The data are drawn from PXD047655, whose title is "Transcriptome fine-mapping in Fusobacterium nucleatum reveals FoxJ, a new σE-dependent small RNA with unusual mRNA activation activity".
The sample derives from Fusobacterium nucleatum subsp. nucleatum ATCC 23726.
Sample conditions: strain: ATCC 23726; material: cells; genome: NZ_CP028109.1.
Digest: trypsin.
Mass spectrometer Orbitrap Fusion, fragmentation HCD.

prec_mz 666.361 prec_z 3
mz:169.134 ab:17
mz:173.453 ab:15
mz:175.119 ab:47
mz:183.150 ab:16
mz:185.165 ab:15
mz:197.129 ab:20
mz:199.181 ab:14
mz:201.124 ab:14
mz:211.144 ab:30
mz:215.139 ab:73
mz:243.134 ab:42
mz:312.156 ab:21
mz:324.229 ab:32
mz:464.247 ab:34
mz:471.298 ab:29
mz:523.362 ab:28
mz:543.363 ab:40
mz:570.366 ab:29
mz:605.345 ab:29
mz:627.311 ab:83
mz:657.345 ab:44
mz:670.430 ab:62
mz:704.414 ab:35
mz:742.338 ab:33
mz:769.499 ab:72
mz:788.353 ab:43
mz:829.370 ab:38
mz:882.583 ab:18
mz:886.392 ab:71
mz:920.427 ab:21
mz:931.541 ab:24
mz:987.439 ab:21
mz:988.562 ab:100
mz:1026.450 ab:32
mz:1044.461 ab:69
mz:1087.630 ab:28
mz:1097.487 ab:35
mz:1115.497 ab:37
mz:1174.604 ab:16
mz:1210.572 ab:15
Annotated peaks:
y1	175.119
y4	464.247
y5	627.311
y6	742.338
y7	829.370
y8	886.392
y9	987.439
y10	1044.461
y11	1115.497
b5	523.362
b6	670.430
b7	769.499
b8	882.583
y10-H2O	1026.450
y11-H2O	1097.487
y12-H2O	1210.572
b4-NH3++	197.129
internal PL-CO	183.150
internal PL	211.144
internal PLI	324.229
internal PLIF	471.298
internal PLIFV	570.366
Likeliest peptide: KAPLIFVLAGTGSDYSTTR, probability 99%
Mods: none | Elemental formula: C90H145N23O28 | Matched intensity: 59% | Backbone bonds with an ion: 12 of 18 | Protein match: Serine/threonine protein kinase (HMPREF0397_2114, D5RFX9) | Residues: 84-102 | Species: Fusobacterium nucleatum | Observed mass: 1996.061 Da | Order not shown by the fragments: K1-I5, S16-T18